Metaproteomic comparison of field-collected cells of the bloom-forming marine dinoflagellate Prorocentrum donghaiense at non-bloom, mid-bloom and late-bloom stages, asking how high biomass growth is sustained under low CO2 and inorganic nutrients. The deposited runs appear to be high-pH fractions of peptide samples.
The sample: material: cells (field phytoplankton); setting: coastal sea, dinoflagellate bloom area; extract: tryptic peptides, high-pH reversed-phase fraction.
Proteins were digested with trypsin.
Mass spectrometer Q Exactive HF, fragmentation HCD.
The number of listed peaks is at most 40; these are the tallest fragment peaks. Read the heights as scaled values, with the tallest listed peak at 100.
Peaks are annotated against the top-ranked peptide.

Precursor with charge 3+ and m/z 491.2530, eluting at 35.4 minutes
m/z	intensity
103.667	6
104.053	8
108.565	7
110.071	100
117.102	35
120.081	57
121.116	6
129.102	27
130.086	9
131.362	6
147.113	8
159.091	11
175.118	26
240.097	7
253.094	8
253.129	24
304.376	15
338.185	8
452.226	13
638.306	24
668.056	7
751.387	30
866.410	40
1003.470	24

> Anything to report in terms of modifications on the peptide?
None to report.

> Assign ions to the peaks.
- y1 +R, 175.118
- y2 +Y, 338.185
- y3 +N, 452.226
- y4 +W, 638.306
- y5 +L, 751.387
- y6 +D, 866.410
- y7 +H, 1003.470
- internal-HD, 253.094
- immonium H, 110.071
- immonium W, 159.091

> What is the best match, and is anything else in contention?
1. VQQLHDLWNYR - 0.99